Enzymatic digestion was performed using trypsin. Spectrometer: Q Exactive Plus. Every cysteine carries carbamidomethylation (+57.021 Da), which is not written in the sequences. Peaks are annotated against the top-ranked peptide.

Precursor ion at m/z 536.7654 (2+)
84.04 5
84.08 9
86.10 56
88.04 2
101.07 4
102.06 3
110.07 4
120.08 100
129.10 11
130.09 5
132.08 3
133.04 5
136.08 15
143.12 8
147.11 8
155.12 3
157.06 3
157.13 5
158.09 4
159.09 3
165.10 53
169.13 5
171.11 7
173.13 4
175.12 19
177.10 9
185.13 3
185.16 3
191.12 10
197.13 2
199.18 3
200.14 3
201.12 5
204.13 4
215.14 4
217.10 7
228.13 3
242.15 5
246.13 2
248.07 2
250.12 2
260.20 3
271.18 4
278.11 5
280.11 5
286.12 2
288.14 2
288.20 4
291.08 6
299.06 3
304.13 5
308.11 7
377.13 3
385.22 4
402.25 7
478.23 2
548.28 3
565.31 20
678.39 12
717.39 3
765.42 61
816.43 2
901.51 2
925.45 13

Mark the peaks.
| m/z | ion |
|---|---|
| 175.12 | y1 +R |
| 288.20 | y2 +I |
| 402.25 | y3 +N |
| 565.31 | y4 +Y |
| 678.39 | y5 +L |
| 765.42 | y6 +S |
| 925.45 | y7 +C |
| 308.11 | b2 +FC |
| 158.09 | y1-NH3 |
| 271.18 | y2-NH3 |
| 385.22 | y3-NH3 |
| 548.28 | y4-NH3 |
| 377.13 | b3-H2O |
| 280.11 | a2 |
| 173.13 | internal SL-CO |
| 200.14 | internal NI-CO |
| 201.12 | internal SL |
| 228.13 | internal NI |
| 248.07 | internal CS |
| 250.12 | internal YN-CO |
| 278.11 | internal YN |
| 478.23 | internal SLYN |
| 86.10 | immonium L/I |
| 120.08 | immonium F |
| 133.04 | immonium C(cam) |
| 136.08 | immonium Y |

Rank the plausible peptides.
FCSLYNIR
Est. probability: 0.99
Not ruled out: none close

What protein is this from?
Uncharacterized protein (PHATRDRAFT_48404, B7G707), residues 127 to 134.

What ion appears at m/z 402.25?
The annotation at m/z 402.25 is y3, which stands for the last 3 residues (NIR), charge 1+.

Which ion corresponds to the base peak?
Identity of m/z 120.08: immonium F - the immonium ion of phenylalanine.